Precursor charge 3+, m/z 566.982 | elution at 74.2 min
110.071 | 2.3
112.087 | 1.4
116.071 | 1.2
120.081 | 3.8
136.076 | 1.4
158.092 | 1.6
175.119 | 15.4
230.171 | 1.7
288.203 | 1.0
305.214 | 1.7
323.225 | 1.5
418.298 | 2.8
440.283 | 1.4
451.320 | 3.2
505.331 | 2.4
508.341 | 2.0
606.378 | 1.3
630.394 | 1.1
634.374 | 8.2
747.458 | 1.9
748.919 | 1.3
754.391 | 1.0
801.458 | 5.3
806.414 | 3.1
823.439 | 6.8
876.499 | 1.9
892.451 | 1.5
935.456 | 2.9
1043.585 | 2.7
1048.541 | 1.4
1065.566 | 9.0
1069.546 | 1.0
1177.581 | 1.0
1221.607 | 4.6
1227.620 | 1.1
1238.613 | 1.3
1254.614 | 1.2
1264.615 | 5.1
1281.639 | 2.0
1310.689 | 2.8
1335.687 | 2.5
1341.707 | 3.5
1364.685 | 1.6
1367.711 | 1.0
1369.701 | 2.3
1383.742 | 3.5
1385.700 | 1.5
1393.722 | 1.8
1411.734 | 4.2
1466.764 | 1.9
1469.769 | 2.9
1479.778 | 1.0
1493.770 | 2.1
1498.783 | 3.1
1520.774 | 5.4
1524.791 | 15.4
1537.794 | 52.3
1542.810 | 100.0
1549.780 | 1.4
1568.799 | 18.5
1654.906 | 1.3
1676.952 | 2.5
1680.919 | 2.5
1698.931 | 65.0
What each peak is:
175.119  y1
288.203  y2
630.394  y5
801.458  y7
1065.566  y9
1281.639  y11
418.298  b1
505.331  b2
634.374  b3
747.458  b4
1069.546  b7
1310.689  b9
1411.734  b10
158.092  y1-NH3
935.456  y8-NH3
1048.541  y9-NH3
1177.581  y10-NH3
1264.615  y11-NH3
1393.722  b10-H2O
606.378  a3
1383.742  a10
1698.931  prec
112.087  immonium R-NH3
305.214  tag ion
What it could be: {"[TMTpro]-ISELEGNLQTLR with a sodium ion in place of a proton (+21.982 Da); the site is not settled": "90%"}
Taxon: Rattus norvegicus

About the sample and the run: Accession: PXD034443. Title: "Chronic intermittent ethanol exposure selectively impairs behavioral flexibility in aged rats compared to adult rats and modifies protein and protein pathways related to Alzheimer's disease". Organism: Rattus norvegicus. Conditions of this sample: material: hippocampus; time: young adult (8 weeks old at start); tmt mix: ethanol gavage and water gavage rats; fraction: 23. Enzyme: trypsin. Mass spectrometer used: Q Exactive HF.